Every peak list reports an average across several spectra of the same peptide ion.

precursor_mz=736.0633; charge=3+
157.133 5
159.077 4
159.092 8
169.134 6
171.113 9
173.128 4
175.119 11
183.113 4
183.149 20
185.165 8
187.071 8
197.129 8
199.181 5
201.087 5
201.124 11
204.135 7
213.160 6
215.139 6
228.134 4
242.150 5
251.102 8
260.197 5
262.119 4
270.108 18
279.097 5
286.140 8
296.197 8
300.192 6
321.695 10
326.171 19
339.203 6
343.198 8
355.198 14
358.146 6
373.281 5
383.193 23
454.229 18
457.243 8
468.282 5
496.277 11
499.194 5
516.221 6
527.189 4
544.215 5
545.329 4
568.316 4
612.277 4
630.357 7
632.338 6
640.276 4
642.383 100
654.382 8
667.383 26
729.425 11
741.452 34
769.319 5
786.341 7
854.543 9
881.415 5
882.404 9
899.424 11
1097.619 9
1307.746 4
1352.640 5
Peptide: GENGWLEIPIDQLVPGDIIK
Posterior probability: 99%
Modifications: none
Molecular formula: C101H160N24O31
Calculated monoisotopic mass: 2205.1681 Da
Bonds covered: 11 of 19
Protein match: Magnesium-transporting ATPase, P-type 1 (mgtA, P0ABB8)
Location: 167-186
Stretches of unproven order: G1-E2, N3-W5, L6-E7, P9-I10, D11-Q12, G16-D17, I19-K20
Annotated peaks:
  159.08 a2
  159.09 imm(W)
  169.13 internal-VP-CO
  185.17 internal-LV-CO
  187.07 b2
  197.13 internal-VP
  213.16 internal-LV
  242.15 internal-QL
  260.20 y2
  270.11 internal-PGD
  286.14 internal-GDI
  321.70 y6++
  326.17 internal-PID
  358.15 internal-NGW
  373.28 y3
  383.19 internal-PGDI
  454.23 internal-PIDQ
  496.28 internal-PGDII
  516.22 a5
  527.19 b5-NH3
  544.22 b5
  545.33 y5
  640.28 b6-NH3
  642.38 y6
  654.38 y12++
  741.45 y7
  769.32 b7-NH3
  786.34 b7
  854.54 y8
  881.42 b8-H2O
  882.40 b8-NH3
  899.42 b8
  1097.62 y10
  1307.75 y12
  1352.64 b12

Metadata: Biological source: Escherichia coli. Peptides were fragmented with HCD.